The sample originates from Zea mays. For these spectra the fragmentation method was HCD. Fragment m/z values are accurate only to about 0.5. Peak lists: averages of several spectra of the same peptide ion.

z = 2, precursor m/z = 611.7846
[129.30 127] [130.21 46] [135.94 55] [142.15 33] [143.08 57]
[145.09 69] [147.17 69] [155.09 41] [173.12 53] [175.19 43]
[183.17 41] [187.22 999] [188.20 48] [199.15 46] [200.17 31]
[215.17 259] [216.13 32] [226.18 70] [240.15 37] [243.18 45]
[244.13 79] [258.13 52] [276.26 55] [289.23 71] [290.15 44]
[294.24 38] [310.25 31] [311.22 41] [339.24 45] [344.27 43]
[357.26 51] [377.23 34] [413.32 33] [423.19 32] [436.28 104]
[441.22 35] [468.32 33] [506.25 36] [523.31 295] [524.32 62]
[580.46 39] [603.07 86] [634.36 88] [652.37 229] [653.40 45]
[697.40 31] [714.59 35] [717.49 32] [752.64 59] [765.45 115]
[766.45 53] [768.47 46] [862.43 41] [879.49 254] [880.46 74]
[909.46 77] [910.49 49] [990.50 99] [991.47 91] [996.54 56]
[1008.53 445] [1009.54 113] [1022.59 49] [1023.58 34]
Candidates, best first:
* TLENLESC[+57.0215]EK [confident, 99%]
PTMs: carbamidomethylation on C8 | Chemical formula: C49H83N13O21S | Theoretical neutral mass: 1221.5547 Da | Matched intensity: 67% | Bonds covered: 8 of 9 | Order not fixed by the main ion series: T1-L2
Marked peaks:
- 187.22: a2
- 1008.53: y8
- 523.31: y4
- 215.17: b2
- 879.49: y7
- 652.37: y5
- 129.30: y1-H2O
- 765.45: y6
- 1009.54: y8 iso1
- 436.28: y3
- 990.50: y8-H2O
- 634.36: y5-H2O
- 603.07: precursor-H2O++
- 880.46: y7 iso1
- 147.17: y1
- 524.32: y4 iso1
- 276.26: y2
- 766.45: y6 iso1
- 258.13: y2-H2O
- 653.40: y5 iso1
- 344.27: b3
- 862.43: y7-NH3
- 506.25: y4-NH3
- 441.22: b4-NH3